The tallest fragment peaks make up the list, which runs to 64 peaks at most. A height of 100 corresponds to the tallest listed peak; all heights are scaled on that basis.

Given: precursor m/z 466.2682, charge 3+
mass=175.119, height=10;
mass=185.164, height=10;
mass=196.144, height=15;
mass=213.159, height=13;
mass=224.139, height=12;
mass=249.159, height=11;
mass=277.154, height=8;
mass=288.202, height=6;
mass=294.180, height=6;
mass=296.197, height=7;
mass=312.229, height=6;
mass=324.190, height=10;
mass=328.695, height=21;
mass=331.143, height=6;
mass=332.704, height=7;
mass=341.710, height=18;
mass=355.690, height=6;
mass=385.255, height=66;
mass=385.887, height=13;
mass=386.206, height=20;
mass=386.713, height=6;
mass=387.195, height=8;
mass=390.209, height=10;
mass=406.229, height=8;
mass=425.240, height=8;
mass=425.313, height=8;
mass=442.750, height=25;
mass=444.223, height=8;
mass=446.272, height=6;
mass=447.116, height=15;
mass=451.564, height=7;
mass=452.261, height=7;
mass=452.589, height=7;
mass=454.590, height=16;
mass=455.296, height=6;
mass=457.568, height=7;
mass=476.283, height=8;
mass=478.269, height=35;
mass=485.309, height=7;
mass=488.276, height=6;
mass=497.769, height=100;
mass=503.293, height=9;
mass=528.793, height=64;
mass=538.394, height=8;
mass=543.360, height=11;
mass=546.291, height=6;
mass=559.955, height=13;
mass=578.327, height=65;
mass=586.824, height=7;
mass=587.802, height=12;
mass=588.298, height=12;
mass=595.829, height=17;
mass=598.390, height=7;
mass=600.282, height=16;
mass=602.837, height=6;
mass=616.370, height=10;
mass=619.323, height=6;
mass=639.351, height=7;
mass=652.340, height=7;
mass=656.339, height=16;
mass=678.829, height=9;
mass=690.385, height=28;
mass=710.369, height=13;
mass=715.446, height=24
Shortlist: {"QLVTAIDRDPLR": "near certain, 99%"}
Modifications: none
Formula: C60H105N19O19
Monoisotopic mass: 1395.7834 Da
Explained intensity: 53%
Cleavages seen: 9 of 11
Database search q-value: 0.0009
Measured neutral mass: 1395.783 Da
Matched peaks: 497.77 (b9-H2O²⁺), 385.26 (y3), 578.33 (y10²⁺), 528.79 (y9²⁺), 478.27 (y8²⁺), 442.75 (y7²⁺), 328.70 (y5²⁺), 386.21 (y6²⁺), 385.89 (y10³⁺), 213.16 (internal LV), 224.14 (b2-H2O), 185.16 (internal LV-CO), 175.12 (y1), 324.19 (b3-NH3), 425.24 (b4-NH3), 639.35 (y5-NH3), 602.84 (b11-H2O²⁺), 288.20 (y2), 546.29 (b10-H2O²⁺)

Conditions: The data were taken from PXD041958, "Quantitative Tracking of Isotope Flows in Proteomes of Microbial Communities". Chemoautotrophic acid mine drainage biofilms grown in laboratory bioreactors with (15NH4)2SO4 as nitrogen source; whole-cell protein extract digested and analysed by LC-MS/MS on an LTQ Orbitrap Velos with Orbitrap MS2. Sample details: organism: acid mine drainage microbial community; material: biofilm; time: time point 0; setting: laboratory bioreactor, 40 °C, aerobic. The protease used was trypsin. The instrument in this experiment was LTQ Orbitrap Velos; ions were fragmented by CID.